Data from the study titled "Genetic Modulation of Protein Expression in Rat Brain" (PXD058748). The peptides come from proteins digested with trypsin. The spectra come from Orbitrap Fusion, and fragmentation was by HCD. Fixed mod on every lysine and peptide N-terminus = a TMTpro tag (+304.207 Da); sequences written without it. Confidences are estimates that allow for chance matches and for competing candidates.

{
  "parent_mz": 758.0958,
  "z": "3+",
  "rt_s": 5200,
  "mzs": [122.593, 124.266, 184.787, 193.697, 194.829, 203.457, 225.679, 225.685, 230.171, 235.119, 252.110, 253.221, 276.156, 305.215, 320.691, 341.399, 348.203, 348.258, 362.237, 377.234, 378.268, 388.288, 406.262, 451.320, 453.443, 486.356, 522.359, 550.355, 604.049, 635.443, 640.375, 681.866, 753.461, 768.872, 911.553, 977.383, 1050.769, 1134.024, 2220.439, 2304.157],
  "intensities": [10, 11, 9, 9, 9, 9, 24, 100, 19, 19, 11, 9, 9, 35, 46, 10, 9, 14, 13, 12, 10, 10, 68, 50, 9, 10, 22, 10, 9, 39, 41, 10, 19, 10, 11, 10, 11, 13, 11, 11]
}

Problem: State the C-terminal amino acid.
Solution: The residue is lysine (K).

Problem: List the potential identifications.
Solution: TPHLAGTQHNFELAK - very strong

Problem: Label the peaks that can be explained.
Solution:
235.119  internal PH
252.110  internal HN
305.215  whole tag
320.691  b3 2+
348.203  internal PHL
377.234  b4 2+
378.268  a1
406.262  b1
451.320  y1
522.359  y2
635.443  y3
640.375  b3
753.461  b4
911.553  y5

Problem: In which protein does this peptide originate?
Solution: Glutamate carboxypeptidase 2 (Folh1, P70627), residues 82 to 96.

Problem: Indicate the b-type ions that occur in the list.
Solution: b1, b3 and b4.

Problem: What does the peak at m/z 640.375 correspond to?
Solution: The peak at m/z 640.375 belongs to b3, i.e. the first 3 residues (TPH), charge 1+.

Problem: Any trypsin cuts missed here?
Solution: None present.